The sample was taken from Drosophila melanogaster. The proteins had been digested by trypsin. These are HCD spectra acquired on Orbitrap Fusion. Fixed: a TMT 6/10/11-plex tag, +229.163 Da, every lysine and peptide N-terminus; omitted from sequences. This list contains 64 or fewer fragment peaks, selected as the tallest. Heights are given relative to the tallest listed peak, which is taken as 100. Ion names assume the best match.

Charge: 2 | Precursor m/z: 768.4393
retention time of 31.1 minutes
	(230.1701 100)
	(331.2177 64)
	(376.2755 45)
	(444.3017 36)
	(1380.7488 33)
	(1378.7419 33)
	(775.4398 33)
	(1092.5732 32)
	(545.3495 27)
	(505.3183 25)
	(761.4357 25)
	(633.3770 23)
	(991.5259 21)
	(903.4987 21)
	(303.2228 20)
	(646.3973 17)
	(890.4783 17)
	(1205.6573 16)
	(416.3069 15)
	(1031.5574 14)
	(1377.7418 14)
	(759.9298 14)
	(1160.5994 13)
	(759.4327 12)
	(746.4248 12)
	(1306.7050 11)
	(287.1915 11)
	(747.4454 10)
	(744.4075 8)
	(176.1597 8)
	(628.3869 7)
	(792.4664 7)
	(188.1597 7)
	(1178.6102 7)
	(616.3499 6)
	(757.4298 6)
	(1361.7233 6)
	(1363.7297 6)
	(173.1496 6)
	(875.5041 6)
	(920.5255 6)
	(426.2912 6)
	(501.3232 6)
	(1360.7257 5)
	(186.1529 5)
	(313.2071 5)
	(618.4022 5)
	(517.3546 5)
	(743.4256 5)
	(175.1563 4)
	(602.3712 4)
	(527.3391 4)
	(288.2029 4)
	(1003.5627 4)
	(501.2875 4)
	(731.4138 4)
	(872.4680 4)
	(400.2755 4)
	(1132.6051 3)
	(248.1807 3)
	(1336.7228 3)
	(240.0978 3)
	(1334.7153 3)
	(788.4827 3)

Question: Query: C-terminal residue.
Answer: Residue: lysine (K).

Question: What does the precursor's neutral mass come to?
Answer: 1534.864 Da. Working: subtract the proton mass 1.00728 from the m/z, then multiply by 2.

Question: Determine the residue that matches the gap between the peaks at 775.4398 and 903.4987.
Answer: For a gap of 128.0589, the match is glutamine (Q), with residue mass 128.0586.

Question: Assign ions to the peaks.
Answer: tag ion at 230.17; a1 at 303.22; b1 at 331.22; y1 at 376.28; a2 at 416.31; b2-H2O at 426.29; b2 at 444.30; y2 at 505.32; a3 at 517.35; b3-H2O at 527.34; b3 at 545.35; y3-NH3 at 616.35; a4 at 618.40; b4-H2O at 628.39; y3 at 633.38; b4 at 646.40; y4-H2O at 743.43; y4-NH3 at 744.41; a5 at 747.45; b5-H2O at 757.43; precursor-H2O²⁺ at 759.43; precursor-NH3²⁺ at 759.93; y4 at 761.44; b5 at 775.44; y5-H2O at 872.47; a6 at 875.50; y5 at 890.48; b6 at 903.50; y6 at 991.53; a7 at 1003.56; b7 at 1031.56; y7 at 1092.57; a8 at 1132.61; b8 at 1160.60; y8 at 1205.66

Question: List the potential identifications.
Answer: TITTEQQEK, 0.99

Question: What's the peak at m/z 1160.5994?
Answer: The identity of the m/z 1160.5994 peak is b8: the first 8 residues (TITTEQQE), charge 1+.

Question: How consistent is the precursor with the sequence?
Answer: The deviation from the calculated m/z of 768.4377 is +2.1 ppm.

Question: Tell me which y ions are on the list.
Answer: y1, y2, y3, y4, y5, y6, y7 and y8.